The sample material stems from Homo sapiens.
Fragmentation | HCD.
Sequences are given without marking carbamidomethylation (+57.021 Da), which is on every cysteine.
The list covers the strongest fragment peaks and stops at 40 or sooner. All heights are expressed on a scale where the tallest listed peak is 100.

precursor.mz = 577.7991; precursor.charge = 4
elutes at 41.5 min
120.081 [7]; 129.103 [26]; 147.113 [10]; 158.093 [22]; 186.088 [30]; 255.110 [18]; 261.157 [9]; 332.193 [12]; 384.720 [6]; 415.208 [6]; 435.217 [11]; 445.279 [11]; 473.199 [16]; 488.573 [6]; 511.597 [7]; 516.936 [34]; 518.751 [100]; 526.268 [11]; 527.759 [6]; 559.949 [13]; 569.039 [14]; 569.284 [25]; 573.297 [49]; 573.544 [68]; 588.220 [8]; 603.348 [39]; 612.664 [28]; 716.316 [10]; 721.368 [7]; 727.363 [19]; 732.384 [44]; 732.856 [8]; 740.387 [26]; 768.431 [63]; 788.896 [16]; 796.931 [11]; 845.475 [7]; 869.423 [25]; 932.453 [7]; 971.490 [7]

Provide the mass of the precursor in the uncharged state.
Result 2307.167 Da; calc: (m/z − 1.00728) × 4.

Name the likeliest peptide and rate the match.
#1 KNDDDKLTEKEFIEGTLANK | confident, 99%

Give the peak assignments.
imm. F	120.081
y_1-H2O+	129.103
y_1+	147.113
internal AN-CO	158.093
internal AN	186.088
y_2+	261.157
y_3+	332.193
b_7++	415.208
y_4+	445.279
b_4+	473.199
b_12+++	488.573
b_13+++	526.268
b_14+++	569.284
precursor-H2O++++	573.297
precursor-NH3++++	573.544
y_6+	603.348
y_16+++	612.664
b_6+	716.316
y_19+++	727.363
y_7+	732.384
y_13++	740.387
b_13++	788.896
y_14++	796.931
y_8+	845.475
b_16++	932.453

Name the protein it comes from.
Recoverin (RCVRN, P35243), residues 161 to 180.

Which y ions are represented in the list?
y1, y2, y3, y4, y6, y7, y8, y13, y14, y16 and y19.

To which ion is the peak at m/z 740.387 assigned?
The identity of the m/z 740.387 peak is y_13++: the last 13 residues (TEKEFIEGTLANK), charge 2+.